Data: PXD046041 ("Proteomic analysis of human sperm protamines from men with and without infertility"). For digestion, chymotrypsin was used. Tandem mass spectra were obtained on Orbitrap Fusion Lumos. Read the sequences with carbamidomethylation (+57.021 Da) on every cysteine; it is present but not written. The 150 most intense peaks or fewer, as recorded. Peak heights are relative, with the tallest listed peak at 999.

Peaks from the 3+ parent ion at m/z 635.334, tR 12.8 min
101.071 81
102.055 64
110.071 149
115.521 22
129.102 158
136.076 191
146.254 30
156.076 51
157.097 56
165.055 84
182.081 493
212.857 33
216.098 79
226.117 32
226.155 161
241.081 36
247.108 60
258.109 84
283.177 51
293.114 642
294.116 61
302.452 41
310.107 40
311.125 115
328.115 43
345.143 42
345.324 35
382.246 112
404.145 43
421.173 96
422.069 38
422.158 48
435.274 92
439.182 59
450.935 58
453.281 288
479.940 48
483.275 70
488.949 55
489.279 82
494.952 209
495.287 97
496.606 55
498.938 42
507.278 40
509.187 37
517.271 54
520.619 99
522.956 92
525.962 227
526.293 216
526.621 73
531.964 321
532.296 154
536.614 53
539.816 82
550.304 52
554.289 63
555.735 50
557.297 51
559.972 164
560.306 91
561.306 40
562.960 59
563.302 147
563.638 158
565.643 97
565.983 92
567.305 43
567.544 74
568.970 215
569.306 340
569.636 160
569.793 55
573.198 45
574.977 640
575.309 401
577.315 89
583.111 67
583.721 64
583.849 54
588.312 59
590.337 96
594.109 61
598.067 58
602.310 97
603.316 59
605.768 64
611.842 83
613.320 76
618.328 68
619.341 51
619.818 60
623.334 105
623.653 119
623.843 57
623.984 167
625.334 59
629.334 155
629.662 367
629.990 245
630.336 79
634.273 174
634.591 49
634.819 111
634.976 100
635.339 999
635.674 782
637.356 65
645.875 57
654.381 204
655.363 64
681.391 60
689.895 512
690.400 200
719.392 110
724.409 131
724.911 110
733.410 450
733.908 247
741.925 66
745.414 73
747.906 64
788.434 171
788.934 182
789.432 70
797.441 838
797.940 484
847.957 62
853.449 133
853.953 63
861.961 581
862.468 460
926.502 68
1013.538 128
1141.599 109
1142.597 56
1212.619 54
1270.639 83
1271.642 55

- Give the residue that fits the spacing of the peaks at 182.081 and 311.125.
  The gap amounts to 129.044; the matching residue is glutamate (E) at residue mass 129.043.

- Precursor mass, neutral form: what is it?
  In daltons, 1902.980, from (m/z − 1.00728) × 3.

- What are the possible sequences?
  1. VGPKAPSGGKKATQASQEY 99%

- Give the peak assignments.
  182.081 → y1
311.125 → y2
439.182 → y3
602.310 → y18+++
157.097 → b2
382.246 → b4
453.281 → b5
539.816 → b12++
590.337 → b13++
654.381 → b14++
689.895 → b15++
733.410 → b16++
797.441 → b17++
861.961 → b18++
293.114 → y2-H2O
421.173 → y3-H2O
422.158 → y3-NH3
509.187 → y4-NH3
435.274 → b5-H2O
681.391 → b15-NH3++
724.409 → b16-H2O++
788.434 → b17-H2O++
788.934 → b17-NH3++
853.449 → b18-NH3++
129.102 → a2
226.155 → a3
629.334 → parent-H2O+++
629.662 → parent-NH3+++
216.098 → internal-SQ
258.109 → internal-QE
283.177 → internal-GPK
345.143 → internal-SQE
101.071 → imm(Q)
102.055 → imm(E)
136.076 → imm(Y)
294.116 → y2-H2O iso1
690.400 → b15++ iso1
724.911 → b16-H2O++ iso1
733.908 → b16++ iso1
789.432 → b17-NH3++ iso1
797.940 → b17++ iso1
853.953 → b18-NH3++ iso1
862.468 → b18++ iso1